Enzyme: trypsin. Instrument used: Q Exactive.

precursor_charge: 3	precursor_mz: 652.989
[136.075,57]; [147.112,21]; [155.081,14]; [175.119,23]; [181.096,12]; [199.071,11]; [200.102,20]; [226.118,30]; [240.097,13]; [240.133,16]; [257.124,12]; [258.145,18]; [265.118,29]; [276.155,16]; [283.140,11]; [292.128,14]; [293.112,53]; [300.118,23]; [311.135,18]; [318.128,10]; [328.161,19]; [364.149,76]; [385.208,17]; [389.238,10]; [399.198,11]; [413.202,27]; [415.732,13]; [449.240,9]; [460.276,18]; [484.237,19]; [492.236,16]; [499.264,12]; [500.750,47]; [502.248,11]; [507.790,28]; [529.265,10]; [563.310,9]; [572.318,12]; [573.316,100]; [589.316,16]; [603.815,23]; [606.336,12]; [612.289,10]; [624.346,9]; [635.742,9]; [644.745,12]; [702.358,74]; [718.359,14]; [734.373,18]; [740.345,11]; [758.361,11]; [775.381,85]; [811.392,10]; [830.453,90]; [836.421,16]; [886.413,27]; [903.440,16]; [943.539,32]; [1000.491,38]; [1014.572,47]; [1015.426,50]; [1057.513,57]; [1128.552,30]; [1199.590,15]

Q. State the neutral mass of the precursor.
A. The expression (m/z − 1.00728) × 3 evaluates to 1955.945 Da.

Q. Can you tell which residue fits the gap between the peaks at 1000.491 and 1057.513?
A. For a gap of 57.022, the match is glycine (G), with residue mass 57.021.

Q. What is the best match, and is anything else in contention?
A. ESTLAQQAAGPQGEEALEK, high, 99%

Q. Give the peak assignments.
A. 147.112 (y1); 199.071 (b2-18); 200.102 (internal AAG); 226.118 (internal AGP); 258.145 (y2-18); 276.155 (y2); 283.140 (internal GPQ); 300.118 (b3-18); 318.128 (b3); 328.161 (internal AQQ); 389.238 (y3); 399.198 (internal AQQA); 413.202 (b4-18); 460.276 (y4); 484.237 (b5-18); 492.236 (y9-17^2); 500.750 (y9^2); 502.248 (b5); 529.265 (y10^2); 589.316 (y5); 718.359 (y6); 758.361 (b7); 775.381 (y7); 811.392 (b8-18); 886.413 (y8-17); 903.440 (y8); 1000.491 (y9); 1057.513 (y10); 1128.552 (y11); 1199.590 (y12)